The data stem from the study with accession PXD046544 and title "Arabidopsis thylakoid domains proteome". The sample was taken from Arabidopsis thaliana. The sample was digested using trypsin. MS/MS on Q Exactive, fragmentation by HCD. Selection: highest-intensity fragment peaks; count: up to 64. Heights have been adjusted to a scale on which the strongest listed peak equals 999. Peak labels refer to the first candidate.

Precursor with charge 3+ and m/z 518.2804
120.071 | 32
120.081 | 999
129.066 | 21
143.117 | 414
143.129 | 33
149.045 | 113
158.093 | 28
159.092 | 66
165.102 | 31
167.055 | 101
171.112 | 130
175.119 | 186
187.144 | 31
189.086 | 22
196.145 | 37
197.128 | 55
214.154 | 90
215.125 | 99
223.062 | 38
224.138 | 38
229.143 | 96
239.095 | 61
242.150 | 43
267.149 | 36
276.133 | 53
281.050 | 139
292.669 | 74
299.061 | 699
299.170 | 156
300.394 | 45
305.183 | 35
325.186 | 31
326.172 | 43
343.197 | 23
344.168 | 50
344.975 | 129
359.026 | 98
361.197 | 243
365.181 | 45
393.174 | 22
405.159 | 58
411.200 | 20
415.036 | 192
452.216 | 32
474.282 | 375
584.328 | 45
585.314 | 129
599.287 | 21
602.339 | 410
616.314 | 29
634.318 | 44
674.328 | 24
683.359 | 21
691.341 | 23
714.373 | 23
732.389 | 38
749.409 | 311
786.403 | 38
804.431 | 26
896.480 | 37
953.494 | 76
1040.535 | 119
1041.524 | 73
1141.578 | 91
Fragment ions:
m/z 120.081: F immonium
m/z 143.117: a2
m/z 158.093: y1-NH3
m/z 159.092: W immonium
m/z 171.112: b2
m/z 175.119: y1
m/z 189.086: int. TS
m/z 214.154: int. IQ-CO
m/z 242.150: int. IQ
m/z 276.133: int. FQ
m/z 299.170: b3
m/z 325.186: int. QIT-H2O
m/z 343.197: int. QIT
m/z 344.168: y2-NH3
m/z 361.197: y2
m/z 393.174: int. TSGF
m/z 474.282: y3
m/z 584.328: y4-H2O
m/z 585.314: y4-NH3
m/z 602.339: y4
m/z 683.359: y11-NH3^2
m/z 732.389: y5-NH3
m/z 749.409: y5
m/z 786.403: b8-H2O
m/z 804.431: b8
m/z 896.480: y6
m/z 953.494: y7
m/z 1040.535: y8
m/z 1141.578: y9
Likeliest peptide: GIQITSGFFQIWR
Confidence in the match: 0.99
Mods: none | Monoisotopic mass: 1551.8198 Da | Matched intensity: 62% | Bond coverage: 11 of 12 | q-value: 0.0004 | Order not shown by the fragments: G1-I2